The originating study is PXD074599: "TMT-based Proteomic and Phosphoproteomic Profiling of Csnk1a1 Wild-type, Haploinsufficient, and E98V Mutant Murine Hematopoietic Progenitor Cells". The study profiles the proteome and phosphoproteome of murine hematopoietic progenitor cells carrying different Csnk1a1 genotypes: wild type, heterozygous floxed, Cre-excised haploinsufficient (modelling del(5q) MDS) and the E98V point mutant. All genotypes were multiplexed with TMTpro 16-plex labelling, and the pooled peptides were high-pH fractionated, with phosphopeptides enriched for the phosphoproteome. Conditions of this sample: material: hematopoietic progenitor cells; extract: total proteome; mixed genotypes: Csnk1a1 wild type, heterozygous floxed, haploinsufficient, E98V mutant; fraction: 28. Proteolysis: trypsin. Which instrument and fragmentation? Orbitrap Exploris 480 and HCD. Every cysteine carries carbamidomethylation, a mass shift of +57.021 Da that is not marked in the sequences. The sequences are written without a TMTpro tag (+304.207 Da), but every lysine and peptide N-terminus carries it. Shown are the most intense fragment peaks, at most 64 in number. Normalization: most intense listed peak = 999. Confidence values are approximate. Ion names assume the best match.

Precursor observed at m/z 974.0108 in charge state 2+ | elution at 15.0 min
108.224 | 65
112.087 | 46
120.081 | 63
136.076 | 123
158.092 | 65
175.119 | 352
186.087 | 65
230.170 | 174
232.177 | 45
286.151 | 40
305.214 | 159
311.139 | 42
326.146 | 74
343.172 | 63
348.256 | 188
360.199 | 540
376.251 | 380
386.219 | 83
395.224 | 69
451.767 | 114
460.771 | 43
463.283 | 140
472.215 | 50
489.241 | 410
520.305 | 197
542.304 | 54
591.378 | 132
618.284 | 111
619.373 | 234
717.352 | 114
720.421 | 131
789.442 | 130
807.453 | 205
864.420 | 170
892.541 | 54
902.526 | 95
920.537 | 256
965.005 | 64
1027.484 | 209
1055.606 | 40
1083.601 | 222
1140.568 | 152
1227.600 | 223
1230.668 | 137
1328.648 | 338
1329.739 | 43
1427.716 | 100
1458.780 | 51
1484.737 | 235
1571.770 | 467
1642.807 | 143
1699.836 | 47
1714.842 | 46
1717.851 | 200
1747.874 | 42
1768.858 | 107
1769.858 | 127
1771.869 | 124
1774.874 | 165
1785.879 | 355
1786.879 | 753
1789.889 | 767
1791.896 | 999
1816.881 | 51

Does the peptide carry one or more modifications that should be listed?
No, there is none to report.

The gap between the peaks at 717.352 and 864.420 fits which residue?
The residue matching the gap of 147.068 is phenylalanine (F), residue mass 147.068.

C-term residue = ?
Arginine, i.e. R.

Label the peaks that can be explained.
| m/z | ion |
|---|---|
| 360.199 | y3 |
| 1571.770 | y14 |
| 489.241 | y4 |
| 376.251 | b1 |
| 175.119 | y1 |
| 1328.648 | y11 |
| 920.537 | b7 |
| 1484.737 | y13 |
| 619.373 | b4 |
| 1227.600 | y10 |
| 1083.601 | b8 |
| 1027.484 | y8 |
| 807.453 | b6 |
| 520.305 | b3 |
| 348.256 | a1 |
| 864.420 | y7 |
| 305.214 | tag ion |
| 1140.568 | y9 |
| 463.283 | b2 |
| 1230.668 | b9 |
| 591.378 | a4 |
| 720.421 | b5 |
| 789.442 | b6-H2O |
| 136.076 | imm(Y) |
| 717.352 | y6 |
| 618.284 | y5 |
| 1427.716 | y12 |
| 902.526 | b7-H2O |
| 186.087 | int GQ |
| 158.092 | y1-NH3 |
| 965.005 | precursor-H2O^2 |
| 343.172 | y3-NH3 |
| 120.081 | imm(F) |
| 892.541 | a7 |
| 1458.780 | b11 |
| 472.215 | y4-NH3 |
| 112.087 | imm(R-NH3) |
| 1329.739 | b10 |
| 311.139 | int YF |
| 286.151 | y2-NH3 |
| 1055.606 | a8 |

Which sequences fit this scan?
ASGVTSLYFVEEGQR (near certain)